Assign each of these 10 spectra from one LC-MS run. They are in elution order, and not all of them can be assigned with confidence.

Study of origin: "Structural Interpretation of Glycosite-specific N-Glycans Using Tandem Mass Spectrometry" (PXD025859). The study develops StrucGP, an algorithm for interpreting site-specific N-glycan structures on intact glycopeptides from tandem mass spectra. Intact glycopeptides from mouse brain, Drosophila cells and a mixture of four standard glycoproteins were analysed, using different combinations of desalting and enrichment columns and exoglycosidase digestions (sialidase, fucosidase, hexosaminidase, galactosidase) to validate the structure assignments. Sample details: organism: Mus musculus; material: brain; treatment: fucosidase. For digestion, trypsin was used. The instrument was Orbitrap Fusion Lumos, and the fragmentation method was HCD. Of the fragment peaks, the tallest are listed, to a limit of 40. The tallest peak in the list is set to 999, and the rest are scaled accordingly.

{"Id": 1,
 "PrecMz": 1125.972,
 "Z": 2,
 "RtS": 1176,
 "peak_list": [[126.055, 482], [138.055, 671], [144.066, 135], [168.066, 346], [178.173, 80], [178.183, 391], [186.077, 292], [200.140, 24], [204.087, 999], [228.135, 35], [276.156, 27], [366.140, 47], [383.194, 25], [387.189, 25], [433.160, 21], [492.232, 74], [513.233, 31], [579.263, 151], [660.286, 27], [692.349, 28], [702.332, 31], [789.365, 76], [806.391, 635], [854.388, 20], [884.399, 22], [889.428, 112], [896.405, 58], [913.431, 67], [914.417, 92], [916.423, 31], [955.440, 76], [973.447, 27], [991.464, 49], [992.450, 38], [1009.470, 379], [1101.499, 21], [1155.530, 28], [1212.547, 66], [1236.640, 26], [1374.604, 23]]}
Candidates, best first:
#1 N[+1444.5339]ISSEEK (0.90)
Calculated mass: 2249.9156 Da
Annotation:
204.09  HexNAc oxonium
138.06  HexNAc fragment oxonium
806.39  Y0
1009.47  Y1
168.07  HexNAc-2H2O oxonium
186.08  HexNAc-H2O oxonium
579.26  y5
144.07  HexNAc fragment oxonium
492.23  y4
1212.55  Y2
366.14  HexHexNAc oxonium
228.14  b2
513.23  b5-H2O
1155.53  Y1+Fuc
692.35  y6
276.16  y2
660.29  b6
387.19  y3-H2O
200.14  a2
1374.60  Y3
433.16  internal-SSEE

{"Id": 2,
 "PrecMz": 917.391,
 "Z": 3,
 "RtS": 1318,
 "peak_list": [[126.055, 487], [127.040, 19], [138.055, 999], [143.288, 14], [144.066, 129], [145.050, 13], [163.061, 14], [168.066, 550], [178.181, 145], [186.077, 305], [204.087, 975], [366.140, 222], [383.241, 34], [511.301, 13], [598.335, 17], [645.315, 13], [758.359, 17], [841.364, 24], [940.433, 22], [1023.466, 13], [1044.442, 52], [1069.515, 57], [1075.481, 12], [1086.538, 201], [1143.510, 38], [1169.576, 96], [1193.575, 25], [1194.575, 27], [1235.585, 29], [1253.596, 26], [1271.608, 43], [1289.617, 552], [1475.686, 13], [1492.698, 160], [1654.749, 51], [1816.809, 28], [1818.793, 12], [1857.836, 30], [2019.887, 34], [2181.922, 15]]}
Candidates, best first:
#1 TLN[+1663.6082]C[+57.0215]SGAHVK (0.90)
Calculated mass: 2749.1369 Da; Protein: Disintegrin and metalloproteinase domain-containing protein 22 (Adam22, Q9R1V6); Species: Mus musculus
Annotation:
138.06  HexNAc fragment oxonium
204.09  HexNAc oxonium
1289.62  Y1
168.07  HexNAc-2H2O oxonium
186.08  HexNAc-H2O oxonium
366.14  HexHexNAc oxonium
1086.54  Y0
1492.70  Y2
144.07  HexNAc fragment oxonium
1654.75  Y3
383.24  y3
1816.81  Y4
841.36  b8
940.43  b9
758.36  y7
598.34  y6
645.32  Y1²⁺
511.30  y5

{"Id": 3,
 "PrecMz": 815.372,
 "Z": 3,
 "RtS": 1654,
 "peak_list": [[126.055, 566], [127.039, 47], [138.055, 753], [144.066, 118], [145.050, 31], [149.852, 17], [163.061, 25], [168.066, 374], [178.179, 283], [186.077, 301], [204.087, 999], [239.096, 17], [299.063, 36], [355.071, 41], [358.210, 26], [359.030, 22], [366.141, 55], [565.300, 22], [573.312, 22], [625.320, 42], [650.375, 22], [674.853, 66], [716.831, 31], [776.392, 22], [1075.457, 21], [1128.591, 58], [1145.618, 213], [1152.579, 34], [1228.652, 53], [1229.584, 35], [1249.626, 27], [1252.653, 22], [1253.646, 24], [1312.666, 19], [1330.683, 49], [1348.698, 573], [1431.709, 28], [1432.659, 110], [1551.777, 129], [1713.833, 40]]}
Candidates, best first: not identified

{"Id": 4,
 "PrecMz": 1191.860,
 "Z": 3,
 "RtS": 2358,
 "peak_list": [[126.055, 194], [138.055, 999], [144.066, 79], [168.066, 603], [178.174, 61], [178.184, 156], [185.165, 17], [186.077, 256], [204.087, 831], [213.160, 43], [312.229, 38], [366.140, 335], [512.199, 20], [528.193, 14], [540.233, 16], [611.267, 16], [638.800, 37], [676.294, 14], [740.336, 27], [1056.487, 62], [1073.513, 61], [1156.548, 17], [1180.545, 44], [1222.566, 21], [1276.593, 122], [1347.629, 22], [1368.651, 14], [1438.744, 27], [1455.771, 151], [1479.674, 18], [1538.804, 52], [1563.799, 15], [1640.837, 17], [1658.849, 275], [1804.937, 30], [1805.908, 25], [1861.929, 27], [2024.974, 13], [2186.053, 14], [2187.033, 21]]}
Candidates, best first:
#1 VLVAPPSEEANTTK, glycosylated (about 2118 Da of glycan, composition uncertain) (0.90)
Annotation:
138.06  HexNAc fragment oxonium
204.09  HexNAc oxonium
168.07  HexNAc-2H2O oxonium
366.14  HexHexNAc oxonium
1658.85  Y1
186.08  HexNAc-H2O oxonium
1455.77  Y0
144.07  HexNAc fragment oxonium
1056.49  y10-NH3
1073.51  y10
213.16  b2
312.23  b3
1804.94  Y1+Fuc
1861.93  Y2
512.20  HexHexNAcFuc oxonium
185.17  a2
540.23  internal-PPSEE
611.27  internal-PPSEEA
2186.05  Y4
528.19  Hex2HexNAc oxonium

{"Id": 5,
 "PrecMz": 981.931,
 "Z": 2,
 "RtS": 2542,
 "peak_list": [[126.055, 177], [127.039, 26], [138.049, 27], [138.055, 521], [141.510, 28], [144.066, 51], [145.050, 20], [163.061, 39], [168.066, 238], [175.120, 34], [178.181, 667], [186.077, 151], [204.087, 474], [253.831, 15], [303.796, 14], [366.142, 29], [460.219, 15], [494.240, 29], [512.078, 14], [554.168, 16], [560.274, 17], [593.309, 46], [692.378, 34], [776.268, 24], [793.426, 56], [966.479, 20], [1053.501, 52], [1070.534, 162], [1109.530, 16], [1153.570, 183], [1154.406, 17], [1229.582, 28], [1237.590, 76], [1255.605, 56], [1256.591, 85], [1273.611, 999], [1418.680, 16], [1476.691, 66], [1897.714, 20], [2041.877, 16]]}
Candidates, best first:
#1 N[+892.3172]YTVVMSTR (0.90)
Calculated mass: 1961.8398 Da; Protein: Mammalian ependymin-related protein 1 (Epdr1, Q99M71); Species: Mus musculus
Annotation:
1273.61  Y1
138.06  HexNAc fragment oxonium
204.09  HexNAc oxonium
168.07  HexNAc-2H2O oxonium
1070.53  Y0
186.08  HexNAc-H2O oxonium
1476.69  Y2
793.43  y7
144.07  HexNAc fragment oxonium
593.31  y5
692.38  y6
175.12  y1
494.24  y4
366.14  HexHexNAc oxonium
560.27  b5-NH3
460.22  b4-H2O

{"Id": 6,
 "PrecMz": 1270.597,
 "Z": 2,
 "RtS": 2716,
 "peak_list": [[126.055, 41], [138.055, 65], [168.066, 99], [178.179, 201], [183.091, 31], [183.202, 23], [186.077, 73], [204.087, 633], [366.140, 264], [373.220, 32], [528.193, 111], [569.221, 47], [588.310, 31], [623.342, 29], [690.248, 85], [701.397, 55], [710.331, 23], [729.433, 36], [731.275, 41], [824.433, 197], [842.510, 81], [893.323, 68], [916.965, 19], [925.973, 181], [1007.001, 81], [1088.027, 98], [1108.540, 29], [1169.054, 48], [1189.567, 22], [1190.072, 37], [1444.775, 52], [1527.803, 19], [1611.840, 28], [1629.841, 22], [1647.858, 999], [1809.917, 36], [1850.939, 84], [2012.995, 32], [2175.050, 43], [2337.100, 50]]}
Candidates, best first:
#1 AN[+1095.3966]STGTLVITNPTR (0.90)
Calculated mass: 2539.1647 Da; Protein: Contactin-1 (Cntn1, P12960); Species: Mus musculus
Annotation:
1647.86  Y1
204.09  HexNAc oxonium
366.14  HexHexNAc oxonium
824.43  Y1²⁺
925.97  Y2²⁺
528.19  Hex2HexNAc oxonium
168.07  HexNAc-2H2O oxonium
1088.03  Y4²⁺
1850.94  Y2
1007.00  Y3²⁺
186.08  HexNAc-H2O oxonium
138.06  HexNAc fragment oxonium
701.40  y6
1444.78  Y0
2337.10  Y5
1169.05  Y5²⁺
2175.05  Y4
373.22  y3
2013.00  Y3
588.31  y5

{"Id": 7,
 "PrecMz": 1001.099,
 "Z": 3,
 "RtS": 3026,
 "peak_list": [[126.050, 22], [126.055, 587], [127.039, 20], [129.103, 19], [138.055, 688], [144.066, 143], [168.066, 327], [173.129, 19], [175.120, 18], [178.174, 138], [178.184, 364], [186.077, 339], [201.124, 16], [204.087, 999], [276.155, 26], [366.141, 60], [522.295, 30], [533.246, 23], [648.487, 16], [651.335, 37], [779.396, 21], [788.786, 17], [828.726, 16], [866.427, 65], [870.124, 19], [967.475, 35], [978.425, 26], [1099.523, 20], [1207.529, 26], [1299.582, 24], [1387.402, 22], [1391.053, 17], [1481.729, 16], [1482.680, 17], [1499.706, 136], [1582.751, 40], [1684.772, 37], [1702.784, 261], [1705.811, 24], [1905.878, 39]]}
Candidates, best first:
#1 SISNMTSQEFVEK plus an N-glycan near 1502 Da; its composition is open (0.90)
Annotation:
204.09  HexNAc oxonium
138.06  HexNAc fragment oxonium
186.08  HexNAc-H2O oxonium
168.07  HexNAc-2H2O oxonium
1702.78  Y1
144.07  HexNAc fragment oxonium
1499.71  Y0
866.43  y7
366.14  HexHexNAc oxonium
1905.88  Y2
651.34  y5
967.48  y8
522.30  y4
1207.53  b11-NH3
978.43  b9
276.16  y2
1299.58  y11
533.25  b5
779.40  y6
129.10  y1-H2O
173.13  a2
201.12  b2

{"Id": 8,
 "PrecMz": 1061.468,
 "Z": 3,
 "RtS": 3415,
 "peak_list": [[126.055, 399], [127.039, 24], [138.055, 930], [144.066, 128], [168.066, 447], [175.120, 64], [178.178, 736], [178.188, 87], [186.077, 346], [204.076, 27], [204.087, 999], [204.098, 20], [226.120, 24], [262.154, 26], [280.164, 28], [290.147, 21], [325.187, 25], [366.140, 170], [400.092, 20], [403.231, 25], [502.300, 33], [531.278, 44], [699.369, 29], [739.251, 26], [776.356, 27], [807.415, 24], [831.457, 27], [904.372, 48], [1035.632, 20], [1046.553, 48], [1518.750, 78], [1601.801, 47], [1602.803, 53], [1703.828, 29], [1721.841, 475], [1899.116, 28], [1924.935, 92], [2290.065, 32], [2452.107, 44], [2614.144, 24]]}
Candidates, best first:
#1 VQNMSQSIEVLDR with an N-glycan of about 1664 Da, composition not settled (0.90)
Annotation:
204.09  HexNAc oxonium
138.06  HexNAc fragment oxonium
1721.84  Y1
168.07  HexNAc-2H2O oxonium
186.08  HexNAc-H2O oxonium
366.14  HexHexNAc oxonium
144.07  HexNAc fragment oxonium
1924.94  Y2
1518.75  Y0
175.12  y1
1046.55  y9
502.30  y4
831.46  y7
403.23  y3
290.15  y2

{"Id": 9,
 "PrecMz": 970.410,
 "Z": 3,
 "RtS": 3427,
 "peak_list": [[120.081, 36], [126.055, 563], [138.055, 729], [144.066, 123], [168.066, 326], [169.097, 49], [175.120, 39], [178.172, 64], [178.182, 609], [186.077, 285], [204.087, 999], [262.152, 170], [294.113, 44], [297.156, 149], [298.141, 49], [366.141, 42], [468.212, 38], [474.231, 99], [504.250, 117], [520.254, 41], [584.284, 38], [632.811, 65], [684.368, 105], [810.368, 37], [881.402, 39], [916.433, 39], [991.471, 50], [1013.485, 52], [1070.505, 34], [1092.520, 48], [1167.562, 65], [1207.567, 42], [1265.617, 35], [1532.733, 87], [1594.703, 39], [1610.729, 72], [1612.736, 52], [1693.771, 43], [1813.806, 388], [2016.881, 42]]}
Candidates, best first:
#1 FEN[+1298.4760]QTC[+57.0215]FPLPDSR (0.90)
Calculated mass: 2908.1955 Da; Protein: Versican core protein (Vcan, Q62059); Species: Mus musculus
Annotation:
204.09  HexNAc oxonium
138.06  HexNAc fragment oxonium
1813.81  Y1
168.07  HexNAc-2H2O oxonium
186.08  HexNAc-H2O oxonium
262.15  y2
144.07  HexNAc fragment oxonium
684.37  y6
474.23  y4
1610.73  Y0
991.47  y8
1092.52  y9
2016.88  Y2
366.14  HexHexNAc oxonium
175.12  y1
120.08  immonium F

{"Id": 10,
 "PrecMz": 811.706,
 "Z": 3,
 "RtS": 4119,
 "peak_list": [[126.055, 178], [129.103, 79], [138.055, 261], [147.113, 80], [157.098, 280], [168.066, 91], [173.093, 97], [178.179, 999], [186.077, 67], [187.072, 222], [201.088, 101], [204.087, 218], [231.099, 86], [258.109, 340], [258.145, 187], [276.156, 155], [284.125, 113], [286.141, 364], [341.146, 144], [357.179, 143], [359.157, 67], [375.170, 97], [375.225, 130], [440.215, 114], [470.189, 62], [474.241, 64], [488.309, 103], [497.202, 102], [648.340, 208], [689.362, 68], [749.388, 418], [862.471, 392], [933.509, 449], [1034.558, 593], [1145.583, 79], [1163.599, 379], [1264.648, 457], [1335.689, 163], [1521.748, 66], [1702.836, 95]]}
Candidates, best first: unassigned